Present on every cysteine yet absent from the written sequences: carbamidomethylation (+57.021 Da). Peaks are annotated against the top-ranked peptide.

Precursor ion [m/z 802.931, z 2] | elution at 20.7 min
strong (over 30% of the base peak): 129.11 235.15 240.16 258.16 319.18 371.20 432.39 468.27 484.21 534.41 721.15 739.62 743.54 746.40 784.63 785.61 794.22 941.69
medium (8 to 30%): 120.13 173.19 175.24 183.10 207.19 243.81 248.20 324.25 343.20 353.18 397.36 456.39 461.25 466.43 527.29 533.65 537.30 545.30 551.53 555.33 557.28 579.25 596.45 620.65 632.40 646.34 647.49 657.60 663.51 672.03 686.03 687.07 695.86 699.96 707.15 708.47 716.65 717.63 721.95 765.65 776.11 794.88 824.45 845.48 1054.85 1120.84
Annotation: 371.20 y3 +HSK; 468.27 y4 +P; 596.45 y5 +Q; 743.54 y6 +F; 941.69 y8 +VV; 1054.85 y9 +I; 551.53 b5; 129.11 y1-H2O; 397.36 b4-NH3; 534.41 b5-NH3; 646.34 b6-H2O; 845.48 b8-NH3; 794.22 p-H2O^2+; 120.13 F immonium
Peptide call: QVGEHIVVFQPHSK, 99%
Modified residues: none; Bond coverage: 6 of 13; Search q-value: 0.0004; Source protein: Large ribosomal subunit protein bL9 (rplI, P57625); Neutral mass: 1603.847 Da; Residues whose order the peaks leave open: Q1-H5, H12-K14

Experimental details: The sample material stems from Buchnera aphidicola str. APS (Acyrthosiphon pisum). Experimental condition: strain: APS (symbiont of Acyrthosiphon pisum); material: Buchnera cells isolated from pea aphids; host: Acyrthosiphon pisum line LSR1, 4th instar. Digestion protease: trypsin. MS instrument: Orbitrap Fusion. MS2 resolution: low (0.5 m/z tolerance).